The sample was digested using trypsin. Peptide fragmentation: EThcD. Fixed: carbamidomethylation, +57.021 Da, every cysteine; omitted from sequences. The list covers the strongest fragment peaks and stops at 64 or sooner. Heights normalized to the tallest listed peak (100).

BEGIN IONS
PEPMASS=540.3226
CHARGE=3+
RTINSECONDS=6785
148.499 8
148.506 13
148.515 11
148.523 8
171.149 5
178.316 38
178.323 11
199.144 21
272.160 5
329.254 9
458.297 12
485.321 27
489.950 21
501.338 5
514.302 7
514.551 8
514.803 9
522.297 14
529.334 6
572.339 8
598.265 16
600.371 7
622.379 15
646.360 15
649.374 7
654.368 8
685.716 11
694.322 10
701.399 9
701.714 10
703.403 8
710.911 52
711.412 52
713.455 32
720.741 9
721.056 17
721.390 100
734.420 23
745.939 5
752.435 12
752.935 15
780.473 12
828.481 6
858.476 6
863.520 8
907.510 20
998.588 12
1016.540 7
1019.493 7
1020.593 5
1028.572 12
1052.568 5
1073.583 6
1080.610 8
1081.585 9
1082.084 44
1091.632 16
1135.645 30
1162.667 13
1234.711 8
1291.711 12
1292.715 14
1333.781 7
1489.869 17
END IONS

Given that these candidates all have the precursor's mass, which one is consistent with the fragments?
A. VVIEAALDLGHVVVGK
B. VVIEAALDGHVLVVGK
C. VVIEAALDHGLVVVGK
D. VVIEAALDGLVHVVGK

Choice A (VVIEAALDLGHVVVGK). Matched ions (b, y, c and z): 24 for A, 19 for B, 22 for C and 22 for D.

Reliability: 0.99
Annotated peaks: 501.338 y5 | 654.368 y13^2 | 710.911 y14^2 | 485.321 z5 | 622.379 z6 | 907.510 z9 | 1020.593 z10 | 1091.632 z11 | 1162.667 z12 | 1291.711 z13 | 646.360 z13^2 | 752.435 z15^2 | 199.144 b2 | 329.254 c3 | 458.297 c4 | 529.334 c5 | 600.371 c6 | 713.455 c7 | 828.481 c8 | 998.588 c10 | 1135.645 c11 | 1234.711 c12 | 1333.781 c13 | 1489.869 c15 | 1292.715 z13+H | 171.149 a2 | 711.412 y14^2 iso1 | 752.935 z15^2 iso1